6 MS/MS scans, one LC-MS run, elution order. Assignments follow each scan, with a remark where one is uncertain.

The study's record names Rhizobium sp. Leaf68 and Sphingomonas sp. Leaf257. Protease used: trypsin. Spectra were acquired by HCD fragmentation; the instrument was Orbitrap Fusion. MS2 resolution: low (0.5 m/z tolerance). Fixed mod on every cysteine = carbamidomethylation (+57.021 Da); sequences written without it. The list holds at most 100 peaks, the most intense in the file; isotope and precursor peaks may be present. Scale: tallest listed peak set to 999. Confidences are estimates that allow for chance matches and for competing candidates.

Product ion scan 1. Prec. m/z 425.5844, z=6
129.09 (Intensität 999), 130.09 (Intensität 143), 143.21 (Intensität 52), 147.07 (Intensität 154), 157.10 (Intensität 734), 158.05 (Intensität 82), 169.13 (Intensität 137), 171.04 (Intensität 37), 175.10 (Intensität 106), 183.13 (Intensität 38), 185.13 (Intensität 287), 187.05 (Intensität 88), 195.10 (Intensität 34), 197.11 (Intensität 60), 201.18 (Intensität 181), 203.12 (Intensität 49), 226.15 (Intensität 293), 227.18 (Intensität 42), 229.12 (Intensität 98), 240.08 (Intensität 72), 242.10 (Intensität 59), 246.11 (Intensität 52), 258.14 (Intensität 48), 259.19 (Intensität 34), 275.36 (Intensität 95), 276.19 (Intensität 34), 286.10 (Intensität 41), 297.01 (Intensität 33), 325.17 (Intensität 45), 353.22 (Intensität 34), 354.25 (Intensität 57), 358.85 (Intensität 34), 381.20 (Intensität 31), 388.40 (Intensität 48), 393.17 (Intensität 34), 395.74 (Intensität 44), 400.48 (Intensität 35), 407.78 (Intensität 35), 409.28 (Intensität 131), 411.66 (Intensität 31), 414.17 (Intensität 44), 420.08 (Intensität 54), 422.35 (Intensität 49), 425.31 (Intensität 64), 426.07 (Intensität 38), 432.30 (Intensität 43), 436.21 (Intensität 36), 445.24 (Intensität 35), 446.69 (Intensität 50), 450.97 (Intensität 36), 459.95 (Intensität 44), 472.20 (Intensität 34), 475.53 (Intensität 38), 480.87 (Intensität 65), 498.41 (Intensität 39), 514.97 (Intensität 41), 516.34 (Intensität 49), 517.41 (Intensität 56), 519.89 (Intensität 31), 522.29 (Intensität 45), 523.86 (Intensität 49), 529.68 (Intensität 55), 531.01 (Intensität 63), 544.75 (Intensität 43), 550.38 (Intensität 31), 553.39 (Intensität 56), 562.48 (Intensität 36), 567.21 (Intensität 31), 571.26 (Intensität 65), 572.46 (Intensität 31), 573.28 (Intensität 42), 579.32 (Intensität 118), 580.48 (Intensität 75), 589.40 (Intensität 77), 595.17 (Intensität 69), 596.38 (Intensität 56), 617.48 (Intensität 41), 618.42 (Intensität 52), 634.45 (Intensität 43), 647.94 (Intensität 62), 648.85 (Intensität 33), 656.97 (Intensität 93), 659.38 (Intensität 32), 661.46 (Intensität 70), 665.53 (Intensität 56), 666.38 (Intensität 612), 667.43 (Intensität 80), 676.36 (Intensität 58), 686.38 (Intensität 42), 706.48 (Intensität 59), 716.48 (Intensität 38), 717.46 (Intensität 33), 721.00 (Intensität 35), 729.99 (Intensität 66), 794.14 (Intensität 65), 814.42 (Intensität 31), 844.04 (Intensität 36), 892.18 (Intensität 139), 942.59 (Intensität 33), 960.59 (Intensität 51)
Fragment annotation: no assignments
Best hit: unassigned
Precursor neutral mass: 2547.463 Da

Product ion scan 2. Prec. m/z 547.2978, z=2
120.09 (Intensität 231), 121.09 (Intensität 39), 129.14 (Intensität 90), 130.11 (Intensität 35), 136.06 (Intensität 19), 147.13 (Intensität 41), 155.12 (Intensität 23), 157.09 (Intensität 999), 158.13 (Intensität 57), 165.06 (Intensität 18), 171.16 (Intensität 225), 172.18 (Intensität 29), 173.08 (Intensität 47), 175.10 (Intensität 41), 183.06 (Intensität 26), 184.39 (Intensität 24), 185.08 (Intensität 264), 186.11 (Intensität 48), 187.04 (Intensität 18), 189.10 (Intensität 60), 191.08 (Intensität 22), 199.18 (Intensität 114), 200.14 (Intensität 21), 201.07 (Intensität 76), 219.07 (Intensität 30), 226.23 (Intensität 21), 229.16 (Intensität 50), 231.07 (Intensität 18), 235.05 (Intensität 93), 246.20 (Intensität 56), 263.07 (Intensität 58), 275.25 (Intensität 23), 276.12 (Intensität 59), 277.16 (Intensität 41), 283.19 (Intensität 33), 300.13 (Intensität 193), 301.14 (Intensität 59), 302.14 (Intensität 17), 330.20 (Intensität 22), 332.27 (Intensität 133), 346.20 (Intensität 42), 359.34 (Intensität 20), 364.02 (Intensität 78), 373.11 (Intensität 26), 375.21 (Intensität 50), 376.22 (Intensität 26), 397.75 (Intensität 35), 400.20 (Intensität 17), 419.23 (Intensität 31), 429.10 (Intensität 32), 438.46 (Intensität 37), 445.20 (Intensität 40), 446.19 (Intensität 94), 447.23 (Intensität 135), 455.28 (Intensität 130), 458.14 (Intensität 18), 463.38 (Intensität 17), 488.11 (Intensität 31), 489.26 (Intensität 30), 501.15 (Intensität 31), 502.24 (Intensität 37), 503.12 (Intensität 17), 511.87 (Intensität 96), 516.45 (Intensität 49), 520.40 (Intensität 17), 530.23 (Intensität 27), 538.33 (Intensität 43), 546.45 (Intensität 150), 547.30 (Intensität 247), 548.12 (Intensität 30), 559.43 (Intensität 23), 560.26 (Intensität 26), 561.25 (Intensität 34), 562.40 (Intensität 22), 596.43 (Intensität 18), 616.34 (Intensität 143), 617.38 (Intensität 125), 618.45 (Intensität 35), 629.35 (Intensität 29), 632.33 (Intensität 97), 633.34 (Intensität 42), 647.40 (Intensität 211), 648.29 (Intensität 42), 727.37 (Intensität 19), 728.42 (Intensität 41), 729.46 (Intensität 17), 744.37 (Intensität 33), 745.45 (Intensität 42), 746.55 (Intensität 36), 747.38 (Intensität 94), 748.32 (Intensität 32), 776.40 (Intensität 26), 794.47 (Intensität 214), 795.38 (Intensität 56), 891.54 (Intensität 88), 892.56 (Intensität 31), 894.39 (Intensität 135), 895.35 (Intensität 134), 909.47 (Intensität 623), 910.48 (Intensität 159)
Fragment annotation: 120.09 immonium F, 129.14 y1-H2O, 147.13 y1, 157.09 a2, 185.08 b2, 275.25 y2, 300.13 b3, 332.27 y3, 419.23 a4, 447.23 y4 or b4, 455.28 y8++, 511.87 y9++, 530.23 b5-H2O, 647.40 y6 or b6, 744.37 b7-H2O, 776.40 y7-H2O, 794.47 y7, 795.38 y7 isotope, 891.54 y8-H2O, 892.56 y8-H2O isotope, 909.47 y8, 910.48 y8 isotope
Best hit: AIDFTVDGKK (98%)
Modifications: none
Chemical formula: C49H80N12O16
Theoretical neutral mass: 1092.5815 Da
Intensity explained: 50%
Cleavages seen: 6 of 9
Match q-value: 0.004
Precursor neutral mass: 1092.581 Da

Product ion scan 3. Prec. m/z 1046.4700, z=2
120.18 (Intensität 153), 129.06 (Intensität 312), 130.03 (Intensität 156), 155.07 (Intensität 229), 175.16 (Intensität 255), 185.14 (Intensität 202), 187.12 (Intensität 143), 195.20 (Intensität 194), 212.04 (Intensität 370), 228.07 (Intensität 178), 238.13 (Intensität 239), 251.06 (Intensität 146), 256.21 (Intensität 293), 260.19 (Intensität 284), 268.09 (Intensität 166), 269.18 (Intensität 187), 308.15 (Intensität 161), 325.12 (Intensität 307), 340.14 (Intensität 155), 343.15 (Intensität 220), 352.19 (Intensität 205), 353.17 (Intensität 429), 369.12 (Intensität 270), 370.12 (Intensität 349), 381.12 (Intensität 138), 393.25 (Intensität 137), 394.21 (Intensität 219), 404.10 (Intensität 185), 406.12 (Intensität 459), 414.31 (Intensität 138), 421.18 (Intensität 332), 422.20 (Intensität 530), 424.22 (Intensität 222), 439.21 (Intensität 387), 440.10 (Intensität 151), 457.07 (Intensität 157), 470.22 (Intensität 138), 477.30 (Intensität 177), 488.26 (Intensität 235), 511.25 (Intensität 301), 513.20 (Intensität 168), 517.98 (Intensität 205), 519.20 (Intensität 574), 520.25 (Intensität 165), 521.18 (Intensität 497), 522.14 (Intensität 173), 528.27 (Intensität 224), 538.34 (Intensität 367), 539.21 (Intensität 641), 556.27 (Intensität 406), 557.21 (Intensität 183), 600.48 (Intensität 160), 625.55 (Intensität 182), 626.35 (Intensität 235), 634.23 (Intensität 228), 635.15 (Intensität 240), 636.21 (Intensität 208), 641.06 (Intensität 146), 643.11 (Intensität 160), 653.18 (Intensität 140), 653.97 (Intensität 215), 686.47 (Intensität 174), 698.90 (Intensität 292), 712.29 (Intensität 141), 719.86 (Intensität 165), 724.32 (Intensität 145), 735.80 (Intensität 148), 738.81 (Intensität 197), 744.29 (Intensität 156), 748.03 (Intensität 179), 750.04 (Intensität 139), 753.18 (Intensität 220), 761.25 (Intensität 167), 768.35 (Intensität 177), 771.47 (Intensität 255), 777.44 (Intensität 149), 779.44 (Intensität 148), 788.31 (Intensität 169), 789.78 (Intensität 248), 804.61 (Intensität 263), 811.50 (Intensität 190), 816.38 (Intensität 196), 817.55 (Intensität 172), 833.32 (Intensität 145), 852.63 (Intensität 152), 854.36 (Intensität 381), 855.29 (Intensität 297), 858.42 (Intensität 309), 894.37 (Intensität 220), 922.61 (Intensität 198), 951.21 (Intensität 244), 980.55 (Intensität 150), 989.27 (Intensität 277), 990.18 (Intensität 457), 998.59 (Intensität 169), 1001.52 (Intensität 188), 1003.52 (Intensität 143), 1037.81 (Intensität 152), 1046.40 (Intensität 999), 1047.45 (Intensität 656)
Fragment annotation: 120.18 immonium F, 175.16 y1, 212.04 b2, 228.07 y2-H2O, 251.06 b3-H2O, 269.18 b3, 370.12 b4, 406.12 y3, 457.07 b5, 519.20 y4, 520.25 y4 isotope, 539.21 b6-NH3, 556.27 b6, 557.21 b6 isotope, 600.48 y10++, 634.23 y5, 643.11 b7, 788.31 b8-H2O, 854.36 y7, 1001.52 y8
Best hit: NPGTSVSYSPTFGYDICAR (90%)
Modifications: only the fixed ones
Chemical formula: C91H134N24O31S
Theoretical neutral mass: 2090.9368 Da
Intensity explained: 23%
Cleavages seen: 13 of 18
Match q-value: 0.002
Precursor neutral mass: 2090.925 Da

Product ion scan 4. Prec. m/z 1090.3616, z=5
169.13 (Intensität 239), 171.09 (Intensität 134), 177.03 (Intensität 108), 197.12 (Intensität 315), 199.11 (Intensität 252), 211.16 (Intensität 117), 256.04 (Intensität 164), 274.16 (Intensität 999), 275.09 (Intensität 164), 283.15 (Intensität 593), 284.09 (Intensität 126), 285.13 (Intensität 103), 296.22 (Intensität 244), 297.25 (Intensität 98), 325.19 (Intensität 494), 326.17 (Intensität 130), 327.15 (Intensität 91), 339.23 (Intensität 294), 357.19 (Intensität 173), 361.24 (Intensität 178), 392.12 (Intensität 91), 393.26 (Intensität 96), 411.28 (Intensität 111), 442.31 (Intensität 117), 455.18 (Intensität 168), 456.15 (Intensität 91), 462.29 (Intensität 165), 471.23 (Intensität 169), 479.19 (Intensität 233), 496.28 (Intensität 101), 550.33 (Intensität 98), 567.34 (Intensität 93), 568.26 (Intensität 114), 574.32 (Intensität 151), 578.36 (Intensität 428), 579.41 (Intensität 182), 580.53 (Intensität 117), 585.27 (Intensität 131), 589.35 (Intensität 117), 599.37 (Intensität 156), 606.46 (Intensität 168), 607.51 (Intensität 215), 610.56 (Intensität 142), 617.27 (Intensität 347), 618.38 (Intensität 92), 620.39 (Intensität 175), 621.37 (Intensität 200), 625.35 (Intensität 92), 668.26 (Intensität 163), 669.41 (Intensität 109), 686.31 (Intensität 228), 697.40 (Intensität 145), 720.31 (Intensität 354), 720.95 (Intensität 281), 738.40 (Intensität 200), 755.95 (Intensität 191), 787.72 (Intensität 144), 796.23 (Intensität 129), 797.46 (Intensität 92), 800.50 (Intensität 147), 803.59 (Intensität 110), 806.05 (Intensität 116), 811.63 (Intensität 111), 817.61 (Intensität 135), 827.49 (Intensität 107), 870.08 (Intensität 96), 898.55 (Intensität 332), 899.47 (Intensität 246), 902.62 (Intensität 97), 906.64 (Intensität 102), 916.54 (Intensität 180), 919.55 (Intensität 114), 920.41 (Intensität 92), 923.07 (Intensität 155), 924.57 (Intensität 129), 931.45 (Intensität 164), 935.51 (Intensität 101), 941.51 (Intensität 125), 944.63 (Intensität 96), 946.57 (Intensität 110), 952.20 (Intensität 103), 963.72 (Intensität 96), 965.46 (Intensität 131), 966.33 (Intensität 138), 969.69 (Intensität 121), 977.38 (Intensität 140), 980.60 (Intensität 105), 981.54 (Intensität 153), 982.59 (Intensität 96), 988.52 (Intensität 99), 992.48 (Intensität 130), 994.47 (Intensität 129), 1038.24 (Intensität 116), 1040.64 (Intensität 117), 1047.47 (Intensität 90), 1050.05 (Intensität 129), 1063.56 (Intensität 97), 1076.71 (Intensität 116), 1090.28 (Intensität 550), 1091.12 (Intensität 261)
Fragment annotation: no assignments
Best hit: no reliable match
Precursor neutral mass: 5446.772 Da

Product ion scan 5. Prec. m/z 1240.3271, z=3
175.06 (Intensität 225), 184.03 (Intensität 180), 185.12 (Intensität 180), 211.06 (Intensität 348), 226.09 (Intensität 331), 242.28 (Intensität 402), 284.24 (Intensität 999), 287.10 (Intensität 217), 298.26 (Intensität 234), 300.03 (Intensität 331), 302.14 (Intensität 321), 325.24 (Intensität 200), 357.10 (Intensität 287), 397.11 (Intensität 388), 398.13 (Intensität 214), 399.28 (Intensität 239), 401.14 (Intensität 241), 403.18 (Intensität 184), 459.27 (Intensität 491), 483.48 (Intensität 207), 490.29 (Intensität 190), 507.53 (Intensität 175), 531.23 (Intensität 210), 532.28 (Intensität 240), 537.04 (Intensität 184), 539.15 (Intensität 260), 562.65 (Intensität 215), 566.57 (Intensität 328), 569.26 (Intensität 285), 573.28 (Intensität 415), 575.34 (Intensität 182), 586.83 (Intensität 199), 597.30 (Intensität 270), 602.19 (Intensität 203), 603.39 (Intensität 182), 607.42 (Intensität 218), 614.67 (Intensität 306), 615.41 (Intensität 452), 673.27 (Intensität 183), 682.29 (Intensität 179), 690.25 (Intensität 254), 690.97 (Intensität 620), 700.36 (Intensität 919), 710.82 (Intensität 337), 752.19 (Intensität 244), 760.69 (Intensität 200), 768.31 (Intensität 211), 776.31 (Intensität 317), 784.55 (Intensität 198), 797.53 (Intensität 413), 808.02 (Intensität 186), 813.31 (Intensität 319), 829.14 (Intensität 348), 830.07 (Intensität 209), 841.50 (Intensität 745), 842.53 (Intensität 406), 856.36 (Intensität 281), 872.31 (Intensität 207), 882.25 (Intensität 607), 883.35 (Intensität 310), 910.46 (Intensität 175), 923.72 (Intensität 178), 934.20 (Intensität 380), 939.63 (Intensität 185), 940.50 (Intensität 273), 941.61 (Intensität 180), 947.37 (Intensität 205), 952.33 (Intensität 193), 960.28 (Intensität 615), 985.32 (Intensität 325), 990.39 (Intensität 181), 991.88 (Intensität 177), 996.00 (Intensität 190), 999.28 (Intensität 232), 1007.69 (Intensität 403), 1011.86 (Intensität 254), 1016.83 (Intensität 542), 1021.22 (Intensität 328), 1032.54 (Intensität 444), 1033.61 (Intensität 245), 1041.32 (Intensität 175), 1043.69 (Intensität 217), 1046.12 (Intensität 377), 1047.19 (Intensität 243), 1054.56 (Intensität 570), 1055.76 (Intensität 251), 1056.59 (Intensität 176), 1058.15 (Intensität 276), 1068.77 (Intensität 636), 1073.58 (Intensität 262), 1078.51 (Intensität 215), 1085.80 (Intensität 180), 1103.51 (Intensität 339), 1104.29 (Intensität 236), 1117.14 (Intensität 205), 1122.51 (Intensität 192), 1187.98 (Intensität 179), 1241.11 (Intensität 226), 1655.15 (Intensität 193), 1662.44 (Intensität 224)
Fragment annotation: 175.06 y1, 211.06 b2, 397.11 b4, 459.27 y5, 682.29 b7-H2O, 700.36 b7, 813.31 b8, 841.50 y9, 842.53 y9 isotope, 934.20 y19++, 940.50 y10, 941.61 y10 isotope, 1032.54 y21++, 1054.56 b11-H2O, 1068.77 y11
Best hit: LPADGFVITGTSAINQAPVTGESIPVDKVPVADAAAAR (90%)
Modifications: none
Chemical formula: C164H268N44O54
Theoretical neutral mass: 3717.9578 Da
Intensity explained: 22%
Cleavages seen: 11 of 37
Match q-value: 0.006
Protein: P-type Zn(2+) transporter (HKX05_16030, A0A7Y7QYE9)
Precursor neutral mass: 3717.959 Da

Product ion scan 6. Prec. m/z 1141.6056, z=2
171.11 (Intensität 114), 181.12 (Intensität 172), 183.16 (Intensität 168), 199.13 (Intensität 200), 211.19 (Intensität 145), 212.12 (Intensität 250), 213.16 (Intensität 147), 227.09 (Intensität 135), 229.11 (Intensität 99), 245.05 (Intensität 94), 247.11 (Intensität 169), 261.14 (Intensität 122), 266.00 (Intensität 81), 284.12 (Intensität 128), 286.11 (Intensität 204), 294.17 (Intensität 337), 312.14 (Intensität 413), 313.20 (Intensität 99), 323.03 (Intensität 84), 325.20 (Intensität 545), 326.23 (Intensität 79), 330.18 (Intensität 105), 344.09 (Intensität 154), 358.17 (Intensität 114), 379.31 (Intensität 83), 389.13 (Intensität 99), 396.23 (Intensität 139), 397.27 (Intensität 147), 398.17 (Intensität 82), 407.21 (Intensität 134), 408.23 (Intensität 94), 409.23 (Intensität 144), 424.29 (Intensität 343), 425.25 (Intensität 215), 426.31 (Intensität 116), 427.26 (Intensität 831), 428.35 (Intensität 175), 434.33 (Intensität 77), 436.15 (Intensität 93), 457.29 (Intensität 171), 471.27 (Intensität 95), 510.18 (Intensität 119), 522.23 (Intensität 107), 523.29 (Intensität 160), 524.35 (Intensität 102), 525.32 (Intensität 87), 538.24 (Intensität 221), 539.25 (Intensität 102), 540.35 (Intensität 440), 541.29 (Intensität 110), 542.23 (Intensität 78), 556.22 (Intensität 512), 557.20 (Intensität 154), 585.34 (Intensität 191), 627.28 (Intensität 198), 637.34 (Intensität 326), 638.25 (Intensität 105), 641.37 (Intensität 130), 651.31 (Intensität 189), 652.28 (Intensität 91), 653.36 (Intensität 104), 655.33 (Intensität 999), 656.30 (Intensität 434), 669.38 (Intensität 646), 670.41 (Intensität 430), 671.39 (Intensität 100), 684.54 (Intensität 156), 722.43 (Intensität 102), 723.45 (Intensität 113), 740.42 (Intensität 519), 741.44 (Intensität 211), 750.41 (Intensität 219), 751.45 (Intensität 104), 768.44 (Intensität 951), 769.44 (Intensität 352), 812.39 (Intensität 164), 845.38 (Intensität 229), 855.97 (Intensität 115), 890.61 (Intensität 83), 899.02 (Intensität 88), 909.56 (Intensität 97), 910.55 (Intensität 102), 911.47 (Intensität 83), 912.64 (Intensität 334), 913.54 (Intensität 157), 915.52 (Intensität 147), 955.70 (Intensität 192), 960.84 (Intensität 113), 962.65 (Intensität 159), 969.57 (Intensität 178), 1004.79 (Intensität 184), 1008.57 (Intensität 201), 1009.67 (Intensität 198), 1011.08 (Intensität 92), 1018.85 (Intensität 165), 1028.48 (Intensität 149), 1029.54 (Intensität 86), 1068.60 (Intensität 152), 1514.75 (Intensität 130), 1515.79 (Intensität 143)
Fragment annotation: no assignments
Best hit: none found
Precursor neutral mass: 2281.197 Da